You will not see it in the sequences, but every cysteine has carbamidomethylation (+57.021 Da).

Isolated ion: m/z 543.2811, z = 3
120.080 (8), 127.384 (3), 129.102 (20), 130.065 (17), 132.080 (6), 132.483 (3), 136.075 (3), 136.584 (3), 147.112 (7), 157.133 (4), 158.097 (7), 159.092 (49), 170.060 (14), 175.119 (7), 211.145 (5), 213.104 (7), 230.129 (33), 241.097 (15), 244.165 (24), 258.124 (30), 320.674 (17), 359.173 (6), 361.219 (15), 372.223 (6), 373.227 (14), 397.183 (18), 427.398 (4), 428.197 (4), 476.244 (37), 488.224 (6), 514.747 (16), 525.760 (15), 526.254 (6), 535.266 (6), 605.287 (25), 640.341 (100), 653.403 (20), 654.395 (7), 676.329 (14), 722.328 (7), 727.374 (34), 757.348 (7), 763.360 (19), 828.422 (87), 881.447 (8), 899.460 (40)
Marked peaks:
175.119	y1+
361.219	y3+
476.244	y4+
488.224	y9++
605.287	y5+
653.403	b6+
676.329	y6+
727.374	b14++
763.360	y7+
Sequences that fit:
1. KPLISNPDSAEN[Deamidated]SVR: confident, 99%
Chemical formula: C68H114N20O26
Theoretical neutral mass: 1626.8213 Da
Precursor error: +0.1 ppm
Cleavages seen: 7 of 14
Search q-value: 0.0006
Protein: Nuclear pore complex protein Nup98-Nup96 (LOC113508908, A0A7E5X573)
Observed mass: 1626.821 Da
Residues the ladder does not order: K1-N6, P7-D8, S13-V14

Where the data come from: Species listed for the study: Spodoptera frugiperda and Trichoplusia ni. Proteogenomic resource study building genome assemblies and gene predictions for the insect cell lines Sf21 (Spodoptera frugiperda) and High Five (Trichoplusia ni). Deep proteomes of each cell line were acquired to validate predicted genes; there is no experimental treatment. Proteins were digested with trypsin. The software merged each recognised isotope cluster into one peak at charge 1.